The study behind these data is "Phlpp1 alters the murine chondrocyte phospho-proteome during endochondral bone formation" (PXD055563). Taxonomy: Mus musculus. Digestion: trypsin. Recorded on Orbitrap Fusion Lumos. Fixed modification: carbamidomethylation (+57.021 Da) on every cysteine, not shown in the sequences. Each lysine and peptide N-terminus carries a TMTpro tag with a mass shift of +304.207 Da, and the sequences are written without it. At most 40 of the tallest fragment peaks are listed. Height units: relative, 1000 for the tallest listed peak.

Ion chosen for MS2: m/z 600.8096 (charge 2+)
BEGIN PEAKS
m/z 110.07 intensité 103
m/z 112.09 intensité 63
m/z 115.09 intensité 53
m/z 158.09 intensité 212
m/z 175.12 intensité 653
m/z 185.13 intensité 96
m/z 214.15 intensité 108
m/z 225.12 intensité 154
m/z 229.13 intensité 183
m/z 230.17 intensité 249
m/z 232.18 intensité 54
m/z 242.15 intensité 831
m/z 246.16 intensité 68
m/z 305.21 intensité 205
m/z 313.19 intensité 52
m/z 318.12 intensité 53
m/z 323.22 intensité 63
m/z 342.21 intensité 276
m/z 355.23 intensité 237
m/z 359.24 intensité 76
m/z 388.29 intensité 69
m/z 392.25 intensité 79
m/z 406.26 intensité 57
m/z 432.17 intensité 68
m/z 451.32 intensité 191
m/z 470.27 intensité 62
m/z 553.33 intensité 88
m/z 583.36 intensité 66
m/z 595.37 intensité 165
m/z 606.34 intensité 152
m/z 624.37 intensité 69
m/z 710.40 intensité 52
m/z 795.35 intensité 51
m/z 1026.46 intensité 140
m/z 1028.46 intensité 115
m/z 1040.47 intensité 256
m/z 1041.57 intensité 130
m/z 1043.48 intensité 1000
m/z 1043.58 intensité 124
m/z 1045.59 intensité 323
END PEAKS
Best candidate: TFAQNCR 95%
Formula: C44[13C]7H82N14[15N]2O15S | Bond coverage: 4 of 6 | Neutral mass: 1199.605 Da | Stretches of unproven order: Q4-C6
Interpreted peaks:
112.09 → immonium R-NH3
158.09 → y1-NH3
175.12 → y1
305.21 → cleaved tag
318.12 → y2-NH3
406.26 → b1
432.17 → y3-NH3
553.33 → b2
624.37 → b3
795.35 → y6